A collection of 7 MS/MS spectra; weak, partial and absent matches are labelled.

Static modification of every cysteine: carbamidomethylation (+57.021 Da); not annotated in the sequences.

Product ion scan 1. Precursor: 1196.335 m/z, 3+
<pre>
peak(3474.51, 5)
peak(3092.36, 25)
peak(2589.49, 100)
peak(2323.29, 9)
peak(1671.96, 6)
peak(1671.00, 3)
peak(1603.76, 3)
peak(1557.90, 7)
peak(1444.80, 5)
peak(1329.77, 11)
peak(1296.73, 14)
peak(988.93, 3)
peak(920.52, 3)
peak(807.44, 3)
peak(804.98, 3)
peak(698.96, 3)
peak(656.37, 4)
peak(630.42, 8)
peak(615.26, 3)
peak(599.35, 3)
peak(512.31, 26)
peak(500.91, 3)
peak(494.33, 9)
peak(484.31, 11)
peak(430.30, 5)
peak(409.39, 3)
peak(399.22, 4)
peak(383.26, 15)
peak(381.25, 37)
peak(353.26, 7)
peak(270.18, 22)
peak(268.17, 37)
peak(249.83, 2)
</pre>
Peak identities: 268.17 int PGL, 270.18 b3, 383.26 b4, 399.22 int LLDG, 430.30 y4, 484.31 a5, 512.31 b5, 630.42 y6, 656.37 y13-18^2, 1329.77 y13, 1444.80 y14, 1557.90 y15, 2323.29 y23
Proposed peptide: GLVLEINEEPGLGPSANIILLDGTLKQGDSIIVAK
Confidence in the match: high

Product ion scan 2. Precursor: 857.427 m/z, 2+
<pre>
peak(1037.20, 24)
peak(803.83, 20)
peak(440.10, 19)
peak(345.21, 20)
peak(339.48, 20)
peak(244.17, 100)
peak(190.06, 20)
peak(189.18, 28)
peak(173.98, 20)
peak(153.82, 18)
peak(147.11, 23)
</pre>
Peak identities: 147.11 y1, 190.06 b1, 244.17 y2, 345.21 y3
Proposed peptide: (ac)-M(ox)ESAQHVQSITVTPK
Confidence in the match: high

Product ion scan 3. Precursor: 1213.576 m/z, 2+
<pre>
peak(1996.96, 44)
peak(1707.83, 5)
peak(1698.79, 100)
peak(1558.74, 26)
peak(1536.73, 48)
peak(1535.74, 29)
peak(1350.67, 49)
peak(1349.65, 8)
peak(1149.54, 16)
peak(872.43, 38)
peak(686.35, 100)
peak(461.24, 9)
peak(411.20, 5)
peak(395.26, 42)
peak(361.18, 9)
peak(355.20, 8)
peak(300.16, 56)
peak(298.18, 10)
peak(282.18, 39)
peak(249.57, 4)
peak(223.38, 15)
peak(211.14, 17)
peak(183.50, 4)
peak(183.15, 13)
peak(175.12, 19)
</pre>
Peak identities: 175.12 y1, 298.18 int PSI, 300.16 b3, 361.18 y3, 461.24 int PSIY, 686.35 y6, 872.43 y7, 1149.54 y9, 1349.65 y11, 1535.74 y12, 1536.73 b13-18, 1698.79 y13
Proposed peptide: LADMPSIYWSLNYWPVEADR
Confidence in the match: high

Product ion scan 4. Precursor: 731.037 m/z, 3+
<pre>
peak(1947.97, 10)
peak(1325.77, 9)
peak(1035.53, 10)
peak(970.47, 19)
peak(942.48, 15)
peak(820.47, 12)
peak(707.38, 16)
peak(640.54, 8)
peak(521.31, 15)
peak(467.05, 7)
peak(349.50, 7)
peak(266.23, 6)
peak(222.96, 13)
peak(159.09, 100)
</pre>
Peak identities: 159.09 imm(W), 521.31 y4, 707.38 y5, 820.47 y6, 970.47 b9
Proposed peptide: IEAHSFDGLWSQLWQFVK
Confidence in the match: low

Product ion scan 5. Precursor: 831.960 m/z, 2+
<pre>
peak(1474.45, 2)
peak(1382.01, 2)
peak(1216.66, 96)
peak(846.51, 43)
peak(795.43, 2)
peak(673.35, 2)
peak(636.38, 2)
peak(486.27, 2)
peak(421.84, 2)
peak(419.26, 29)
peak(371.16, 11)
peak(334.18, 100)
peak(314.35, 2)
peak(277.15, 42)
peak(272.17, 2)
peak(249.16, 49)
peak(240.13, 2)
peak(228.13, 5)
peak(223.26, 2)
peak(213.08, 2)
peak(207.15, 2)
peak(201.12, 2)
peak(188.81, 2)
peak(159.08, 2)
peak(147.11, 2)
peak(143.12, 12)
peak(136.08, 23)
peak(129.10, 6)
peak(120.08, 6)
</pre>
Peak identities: 120.08 imm(F), 129.10 y1-18, 136.08 imm(Y), 147.11 y1, 159.08 int SA, 249.16 a2, 277.15 b2, 334.18 b3, 371.16 int PSAD, 486.27 int PIFQ, 636.38 y5, 846.51 y7, 1216.66 y11
Proposed peptide: YIGIPSADPIFQTLK
Confidence in the match: high

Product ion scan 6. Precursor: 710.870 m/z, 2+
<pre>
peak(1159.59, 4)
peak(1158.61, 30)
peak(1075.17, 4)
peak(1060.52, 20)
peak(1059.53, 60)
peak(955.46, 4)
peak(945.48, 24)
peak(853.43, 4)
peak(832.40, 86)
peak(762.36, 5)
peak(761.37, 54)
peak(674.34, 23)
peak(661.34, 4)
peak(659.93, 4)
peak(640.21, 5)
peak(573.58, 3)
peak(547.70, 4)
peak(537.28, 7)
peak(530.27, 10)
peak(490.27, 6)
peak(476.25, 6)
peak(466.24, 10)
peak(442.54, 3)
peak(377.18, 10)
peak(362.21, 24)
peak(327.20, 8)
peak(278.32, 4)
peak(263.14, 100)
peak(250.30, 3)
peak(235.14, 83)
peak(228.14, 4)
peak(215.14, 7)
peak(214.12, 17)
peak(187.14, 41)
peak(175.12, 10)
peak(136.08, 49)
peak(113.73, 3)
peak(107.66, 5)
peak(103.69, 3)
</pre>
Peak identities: 136.08 imm(Y), 175.12 y1, 214.12 int VN, 228.14 int NL, 235.14 a2, 263.14 b2, 327.20 int VNL, 362.21 b3, 377.18 int YVN, 466.24 y3, 476.25 b4, 530.27 y9^2, 537.28 y4, 661.34 y11^2, 674.34 y5, 761.37 y6, 832.40 y7, 945.48 y8, 1059.53 y9, 1158.61 y10
Proposed peptide: VYVNLASHAYQR
Confidence in the match: very high

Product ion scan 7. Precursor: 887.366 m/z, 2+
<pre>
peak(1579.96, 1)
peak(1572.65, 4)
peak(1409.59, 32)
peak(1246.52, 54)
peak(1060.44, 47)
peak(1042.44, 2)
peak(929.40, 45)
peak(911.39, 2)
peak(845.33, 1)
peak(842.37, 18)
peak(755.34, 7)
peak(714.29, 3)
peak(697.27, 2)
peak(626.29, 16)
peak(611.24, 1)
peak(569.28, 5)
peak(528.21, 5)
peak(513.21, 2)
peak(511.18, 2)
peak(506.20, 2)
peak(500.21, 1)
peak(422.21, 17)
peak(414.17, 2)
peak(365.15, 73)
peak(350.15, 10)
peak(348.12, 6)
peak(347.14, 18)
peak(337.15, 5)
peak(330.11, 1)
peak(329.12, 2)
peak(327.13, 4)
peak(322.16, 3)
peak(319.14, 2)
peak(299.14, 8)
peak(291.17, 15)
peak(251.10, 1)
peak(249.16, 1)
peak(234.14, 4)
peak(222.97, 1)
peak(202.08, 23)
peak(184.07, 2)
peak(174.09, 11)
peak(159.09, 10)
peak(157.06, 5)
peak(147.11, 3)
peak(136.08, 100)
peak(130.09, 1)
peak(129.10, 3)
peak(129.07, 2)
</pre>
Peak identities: 129.10 y1-18, 130.09 y1-17, 136.08 imm(Y), 147.11 y1, 159.09 imm(W), 174.09 a2, 184.07 b2-18, 202.08 b2, 234.14 y2, 251.10 int SY, 291.17 y3, 299.14 int YY-28, 322.16 int YW-28, 327.13 int YY, 337.15 a3, 347.14 b3-18, 348.12 b3-17, 350.15 int YW, 365.15 b3, 414.17 int SYY, 422.21 y4, 500.21 a4, 511.18 b4-17, 513.21 int YYW, 528.21 b4, 569.28 y5, 626.29 y6, 697.27 b5-17, 714.29 b5, 755.34 y7, 842.37 y8, 845.33 b6, 911.39 y9-18, 929.40 y9, 1042.44 y10-18, 1060.44 y10, 1246.52 y11, 1409.59 y12, 1572.65 y13
Proposed peptide: NSYYWMSSEGFMGSK
Confidence in the match: very high

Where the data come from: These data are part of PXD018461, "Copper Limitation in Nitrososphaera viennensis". Taxon: Nitrososphaera viennensis EN76. Protein cleavage by trypsin. MS instrument: Q Exactive Plus. Peaks come from MaxQuant's processed lists, in which most multiply charged fragments are given as 1+.